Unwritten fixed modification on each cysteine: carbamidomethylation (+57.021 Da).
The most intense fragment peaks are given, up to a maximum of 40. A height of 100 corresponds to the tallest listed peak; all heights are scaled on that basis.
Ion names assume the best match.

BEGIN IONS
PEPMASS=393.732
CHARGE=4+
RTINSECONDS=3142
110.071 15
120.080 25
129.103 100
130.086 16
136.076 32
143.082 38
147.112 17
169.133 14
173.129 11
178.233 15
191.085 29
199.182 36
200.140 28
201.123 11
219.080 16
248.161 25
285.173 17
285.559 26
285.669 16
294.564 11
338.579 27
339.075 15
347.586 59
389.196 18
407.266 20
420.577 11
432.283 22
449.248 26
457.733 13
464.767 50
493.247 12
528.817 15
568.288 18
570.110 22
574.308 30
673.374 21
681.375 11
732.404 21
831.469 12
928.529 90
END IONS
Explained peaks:
129.103 y1-H2O
928.529 y8
464.767 y8^2
199.182 a2
136.076 immonium Y
191.085 int(SM-CO)
200.140 int(AK)
449.248 y12^3
248.161 y2
432.283 y4
673.374 y12^2
732.404 y6
568.288 int(PVYHA)
147.112 y1
285.173 y5^2
219.080 int(SM)
130.086 y1-NH3
528.817 y9^2
110.071 immonium H
831.469 y7
681.375 int(PVYHAI)
201.123 int(LS)
173.129 int(LS-CO)
Call: LLSMAKPVYHAITK
Confidence: 0.99
Modified residues: none | Formula: C73H122N18O18S | Share of listed intensity explained: 63% | Source protein: U5 small nuclear ribonucleoprotein 200 kDa helicase (Snrnp200, Q6P4T2) | Taxon: Mus musculus | Precursor neutral mass: 1570.899 Da

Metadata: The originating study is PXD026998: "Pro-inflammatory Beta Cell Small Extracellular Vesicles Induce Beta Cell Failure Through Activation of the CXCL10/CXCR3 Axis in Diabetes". The sample was sourced from Mus musculus. Sample conditions: strain: MIN6; material: small extracellular vesicles from beta cells; treatment: pro-inflammatory cytokines. Cleavage enzyme: trypsin. Instrument used: Orbitrap Fusion Lumos. Fragmentation used: HCD.